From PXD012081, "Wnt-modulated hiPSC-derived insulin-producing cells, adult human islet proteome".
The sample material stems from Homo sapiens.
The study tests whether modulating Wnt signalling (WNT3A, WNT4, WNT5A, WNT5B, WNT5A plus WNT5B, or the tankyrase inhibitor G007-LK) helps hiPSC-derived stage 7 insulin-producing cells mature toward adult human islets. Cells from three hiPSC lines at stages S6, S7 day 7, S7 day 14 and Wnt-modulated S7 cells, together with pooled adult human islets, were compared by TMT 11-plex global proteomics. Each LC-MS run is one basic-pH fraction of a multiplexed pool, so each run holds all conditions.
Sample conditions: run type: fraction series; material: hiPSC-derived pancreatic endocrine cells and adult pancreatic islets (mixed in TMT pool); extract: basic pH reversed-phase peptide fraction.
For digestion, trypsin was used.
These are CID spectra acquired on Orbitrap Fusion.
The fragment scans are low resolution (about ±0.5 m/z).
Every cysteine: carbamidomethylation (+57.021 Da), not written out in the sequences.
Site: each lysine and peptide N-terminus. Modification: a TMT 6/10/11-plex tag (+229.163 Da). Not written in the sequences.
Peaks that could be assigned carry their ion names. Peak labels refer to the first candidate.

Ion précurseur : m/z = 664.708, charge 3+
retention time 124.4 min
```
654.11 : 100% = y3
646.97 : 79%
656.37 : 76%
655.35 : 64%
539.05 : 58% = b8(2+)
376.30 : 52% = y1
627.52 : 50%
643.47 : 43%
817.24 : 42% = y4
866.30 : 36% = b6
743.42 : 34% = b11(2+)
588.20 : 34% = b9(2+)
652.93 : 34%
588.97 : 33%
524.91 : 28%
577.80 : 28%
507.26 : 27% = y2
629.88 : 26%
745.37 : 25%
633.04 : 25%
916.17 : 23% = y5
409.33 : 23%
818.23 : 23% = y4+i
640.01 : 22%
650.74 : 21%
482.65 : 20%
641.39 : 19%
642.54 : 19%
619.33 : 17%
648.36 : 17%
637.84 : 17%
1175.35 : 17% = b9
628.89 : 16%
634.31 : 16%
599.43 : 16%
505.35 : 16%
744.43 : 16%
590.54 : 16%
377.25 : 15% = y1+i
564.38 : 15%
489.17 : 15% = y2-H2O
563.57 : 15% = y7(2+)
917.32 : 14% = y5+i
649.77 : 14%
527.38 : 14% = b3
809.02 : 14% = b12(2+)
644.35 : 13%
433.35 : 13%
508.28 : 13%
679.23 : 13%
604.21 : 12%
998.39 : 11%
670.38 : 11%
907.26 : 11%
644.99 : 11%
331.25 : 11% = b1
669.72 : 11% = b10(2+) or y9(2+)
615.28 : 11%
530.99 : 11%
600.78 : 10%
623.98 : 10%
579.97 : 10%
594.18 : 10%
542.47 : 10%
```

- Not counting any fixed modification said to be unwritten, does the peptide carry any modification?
  Yes, it has oxidation on M11.

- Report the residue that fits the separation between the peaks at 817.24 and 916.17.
  A difference of 98.93 is observed; it matches valine (V), residue mass 99.07.

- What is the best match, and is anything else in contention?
  TPVQPNPIVYM[+15.9949]MK, confident, 98%

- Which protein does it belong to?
  NADH dehydrogenase [ubiquinone] 1 beta subcomplex subunit 10 (NDUFB10, O96000), residues 17 to 29.